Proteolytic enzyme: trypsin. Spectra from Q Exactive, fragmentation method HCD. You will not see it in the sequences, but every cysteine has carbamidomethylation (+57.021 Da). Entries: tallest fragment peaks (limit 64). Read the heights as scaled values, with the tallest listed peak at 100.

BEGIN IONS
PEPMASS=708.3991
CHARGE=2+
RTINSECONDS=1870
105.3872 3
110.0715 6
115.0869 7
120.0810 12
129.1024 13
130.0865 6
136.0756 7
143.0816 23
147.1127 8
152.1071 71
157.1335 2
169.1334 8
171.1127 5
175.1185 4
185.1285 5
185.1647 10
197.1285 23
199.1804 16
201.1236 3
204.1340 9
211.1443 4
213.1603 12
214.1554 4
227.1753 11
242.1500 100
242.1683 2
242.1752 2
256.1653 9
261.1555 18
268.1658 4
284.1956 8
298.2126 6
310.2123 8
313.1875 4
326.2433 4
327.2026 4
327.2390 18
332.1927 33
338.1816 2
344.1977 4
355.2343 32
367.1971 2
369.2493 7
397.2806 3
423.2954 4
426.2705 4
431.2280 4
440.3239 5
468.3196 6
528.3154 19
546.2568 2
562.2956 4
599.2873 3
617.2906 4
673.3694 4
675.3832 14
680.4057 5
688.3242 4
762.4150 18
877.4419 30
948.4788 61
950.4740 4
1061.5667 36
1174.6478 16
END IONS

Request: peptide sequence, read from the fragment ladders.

The precursor ion at m/z 708.3991 carries charge 2+, so its neutral mass is 1414.784 Da.

y series from the C-terminal end, starting value H2O + H+ (19.018):
y1 147.1127: +128.0949 = K
y2 204.1340: +57.0213 = G
y3 261.1555: +57.0215 = G
y4 332.1927: +71.0372 = A
y? 528.3154: +196.1227 = tentatively P + V, order unknown
y? 675.3832: +147.0678 = F
y? 762.4150: +87.0318 = S
y? 877.4419: +115.0269 = D
y? 948.4788: +71.0369 = A
y? 1061.5667: +113.0879 = L/I
y? 1174.6478: +113.0811 = L/I
From the final y ion to the full peptide (MH+): 241.14 = tentatively L/I + Q, order unknown

We read the b series from the N-terminus, starting from a proton (1.007):
b2 143.0816: +142.0743 = a gap consistent with A + A
b3 242.1500: +99.0684 = V
b4 355.2343: +113.0843 = L/I
b5 468.3196: +113.0853 = L/I

These steps get as far as <gap 142.0743>VLLADSF<gap 196.1227>AGGK, leaving the gaps open. Leu and Ile weigh the same, so both are written L.

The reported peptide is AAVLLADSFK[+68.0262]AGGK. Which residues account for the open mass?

AA weighs 142.074, for the gap of 142.0743.
K[+68.0262] weighs 196.121, for the gap of 196.1227.
Total: 1414.782 Da calculated, 1414.784 Da from the precursor.

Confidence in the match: almost certain, 99%
Fragment annotation: 115.09 -> a2 | 120.08 -> imm. F | 129.10 -> y1-H2O | 130.09 -> y1-NH3 | 143.08 -> b2 | 147.11 -> y1 | 157.13 -> int(LA-CO) | 171.11 -> int(AV) | 185.13 -> int(LA) | 185.16 -> int(VL-CO) | 199.18 -> int(LL-CO) | 204.13 -> y2 | 213.16 -> int(VL) | 214.16 -> a3 | 227.18 -> int(LL) | 242.15 -> b3 | 261.16 -> y3 | 268.17 -> int(K[+68.0262]A) | 284.20 -> int(AVL) | 298.21 -> int(LLA) | 326.24 -> int(VLL) | 327.24 -> a4 | 332.19 -> y4 | 344.20 -> int(FK[+68.0262]) | 355.23 -> b4 | 397.28 -> int(AVLL) | 431.23 -> int(SFK[+68.0262]) | 440.32 -> a5 | 468.32 -> b5 | 528.32 -> y5 | 546.26 -> int(DSFK[+68.0262]) | 675.38 -> y6 | 762.42 -> y7 | 877.44 -> y8 | 948.48 -> y9 | 1061.57 -> y10 | 1174.65 -> y11